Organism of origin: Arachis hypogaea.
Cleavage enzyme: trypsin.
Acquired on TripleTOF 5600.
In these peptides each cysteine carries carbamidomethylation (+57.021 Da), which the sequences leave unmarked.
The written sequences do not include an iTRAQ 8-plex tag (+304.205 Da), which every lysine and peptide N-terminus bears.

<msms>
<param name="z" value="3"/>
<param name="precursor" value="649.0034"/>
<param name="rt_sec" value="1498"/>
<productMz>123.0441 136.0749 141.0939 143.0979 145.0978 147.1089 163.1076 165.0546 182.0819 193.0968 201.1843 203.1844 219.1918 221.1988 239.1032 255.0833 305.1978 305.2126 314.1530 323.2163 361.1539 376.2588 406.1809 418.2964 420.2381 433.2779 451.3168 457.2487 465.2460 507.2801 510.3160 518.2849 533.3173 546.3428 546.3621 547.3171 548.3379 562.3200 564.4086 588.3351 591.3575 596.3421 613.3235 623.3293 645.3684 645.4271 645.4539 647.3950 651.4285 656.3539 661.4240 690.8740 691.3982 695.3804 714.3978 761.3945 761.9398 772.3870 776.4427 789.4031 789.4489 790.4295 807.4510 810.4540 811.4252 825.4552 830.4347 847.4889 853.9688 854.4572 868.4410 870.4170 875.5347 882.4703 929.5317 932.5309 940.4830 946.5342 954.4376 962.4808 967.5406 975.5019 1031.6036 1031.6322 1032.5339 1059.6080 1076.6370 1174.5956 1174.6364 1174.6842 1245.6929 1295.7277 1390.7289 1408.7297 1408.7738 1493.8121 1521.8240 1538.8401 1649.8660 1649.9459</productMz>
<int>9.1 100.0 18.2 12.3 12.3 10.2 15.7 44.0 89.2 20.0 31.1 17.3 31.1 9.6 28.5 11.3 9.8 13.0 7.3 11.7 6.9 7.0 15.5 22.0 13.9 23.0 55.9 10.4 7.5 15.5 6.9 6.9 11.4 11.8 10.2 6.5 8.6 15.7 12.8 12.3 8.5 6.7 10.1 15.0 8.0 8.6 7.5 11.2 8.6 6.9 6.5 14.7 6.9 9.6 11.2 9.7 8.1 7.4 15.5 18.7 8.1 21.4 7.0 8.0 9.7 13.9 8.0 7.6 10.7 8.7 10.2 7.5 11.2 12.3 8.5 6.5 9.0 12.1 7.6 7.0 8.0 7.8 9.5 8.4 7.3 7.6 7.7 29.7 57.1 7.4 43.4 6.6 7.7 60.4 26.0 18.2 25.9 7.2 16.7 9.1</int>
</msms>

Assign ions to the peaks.
136.0749,immonium Y
182.0819,y1
239.1032,y2
305.2126,tag ion
433.2779,b1
465.2460,b5-NH3^2
562.3200,b2
623.3293,b8^2
647.3950,a3
790.4295,b4
825.4552,b11^2
853.9688,b12^2
882.4703,b13^2
946.5342,b5
1059.6080,b6
1174.6364,b7
1245.6929,b8
1390.7289,b9-H2O
1408.7297,b9
1521.8240,b10
1649.8660,b11

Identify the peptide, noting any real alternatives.
- QELDRLN(deam)AYIQGGY: 0.99

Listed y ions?
y1 and y2.

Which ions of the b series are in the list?
b1, b2, b4, b5, b6, b7, b8, b9, b10, b11, b12 and b13.